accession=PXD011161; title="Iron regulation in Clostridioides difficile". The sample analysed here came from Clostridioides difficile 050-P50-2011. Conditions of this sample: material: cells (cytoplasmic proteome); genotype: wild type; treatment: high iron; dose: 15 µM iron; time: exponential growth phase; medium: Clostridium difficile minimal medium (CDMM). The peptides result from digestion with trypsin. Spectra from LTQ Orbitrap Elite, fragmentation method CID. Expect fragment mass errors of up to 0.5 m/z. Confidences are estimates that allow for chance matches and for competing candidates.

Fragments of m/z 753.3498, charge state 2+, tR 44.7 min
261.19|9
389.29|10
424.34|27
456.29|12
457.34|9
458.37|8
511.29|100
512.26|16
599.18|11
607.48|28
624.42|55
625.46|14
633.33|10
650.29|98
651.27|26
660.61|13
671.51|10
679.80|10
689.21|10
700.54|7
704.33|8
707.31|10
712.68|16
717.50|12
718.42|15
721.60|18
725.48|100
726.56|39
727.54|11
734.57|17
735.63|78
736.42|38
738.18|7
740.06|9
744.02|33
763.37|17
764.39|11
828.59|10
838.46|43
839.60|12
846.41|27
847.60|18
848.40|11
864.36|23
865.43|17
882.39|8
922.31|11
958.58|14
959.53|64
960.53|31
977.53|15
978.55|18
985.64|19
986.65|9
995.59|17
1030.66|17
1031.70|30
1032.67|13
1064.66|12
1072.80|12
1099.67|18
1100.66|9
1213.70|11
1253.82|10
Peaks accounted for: 261.19 = y2, 424.34 = y3, 511.29 = y4, 624.42 = y5, 725.48 = y6, 838.46 = y7, 985.64 = y8, 1099.67 = y9, 1213.70 = y10, 689.21 = y11²⁺, 882.39 = b7, 995.59 = b8, 389.29 = b3-H2O, 650.29 = b5-H2O, 763.37 = b6-H2O, 864.36 = b7-H2O, 977.53 = b8-H2O, 978.55 = b8-NH3, 1064.66 = b9-H2O, 607.48 = y10²⁺ or y5-NH3, 744.02 = precursor-H2O²⁺, 512.26 = y4+i, 625.46 = y5+i, 726.56 = y6+i, 839.60 = y7+i, 986.65 = y8+i, 1100.66 = y9+i
Putative peptide: EYNNM[Oxidation]ITLSYNK (0.99)
Modified residues: oxidation on M5
Formula: C65H100N16O23S
Share of listed intensity explained: 54%
Bond coverage: 10 of 11
Order not fixed by the main ion series: N11-K12